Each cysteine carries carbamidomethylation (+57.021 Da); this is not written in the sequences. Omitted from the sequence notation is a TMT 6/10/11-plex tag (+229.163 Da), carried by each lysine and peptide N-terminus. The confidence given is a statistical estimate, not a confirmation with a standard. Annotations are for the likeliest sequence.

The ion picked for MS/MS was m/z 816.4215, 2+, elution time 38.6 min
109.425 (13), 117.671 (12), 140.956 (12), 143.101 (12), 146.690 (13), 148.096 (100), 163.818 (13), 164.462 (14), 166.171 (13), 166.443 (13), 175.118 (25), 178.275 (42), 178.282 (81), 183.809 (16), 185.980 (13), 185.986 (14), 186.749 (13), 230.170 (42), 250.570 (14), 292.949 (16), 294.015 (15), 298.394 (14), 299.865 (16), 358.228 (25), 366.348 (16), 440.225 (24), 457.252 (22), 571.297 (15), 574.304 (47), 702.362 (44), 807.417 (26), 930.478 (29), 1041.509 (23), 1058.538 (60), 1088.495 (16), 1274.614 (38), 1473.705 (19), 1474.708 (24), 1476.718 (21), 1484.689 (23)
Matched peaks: 175.12: y1 +R; 457.25: y4 +PGQ; 571.30: y5 +N; 930.48: y8 +PVY; 1058.54: y9 +Q; 1274.61: y11 +TD; 358.23: b1 +Q; 574.30: b3 +TD; 702.36: b4 +Q; 440.23: y4-NH3; 1041.51: y9-NH3; 807.42: prec-H2O^2+; 230.17: tag ion
Shortlist:
* QTDQPVYNPGQR 99%
Formula: C67[13C]4H111N20[15N]O23
Theoretical neutral mass: 1630.8266 Da
Precursor mass error: +1.1 ppm
Matched intensity: 42%
Backbone bonds with an ion: 6 of 11
Neutral mass: 1630.828 Da
Residues the ladder does not order: T2-D3, P5-Y7, P9-Q11

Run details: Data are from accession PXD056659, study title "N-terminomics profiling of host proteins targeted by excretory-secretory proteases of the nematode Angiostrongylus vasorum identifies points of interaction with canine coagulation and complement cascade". Species listed for the study: Canis lupus familiaris and Angiostrongylus vasorum. The sample: material: serum; health: healthy; tmt channels: Angiostrongylus vasorum ESP-treated and PBS control, 5 dogs each; extract: post-polymer N-terminal peptides (TAILS). The digestion used trypsin. Instrument: Orbitrap Fusion Lumos (fragmentation by HCD).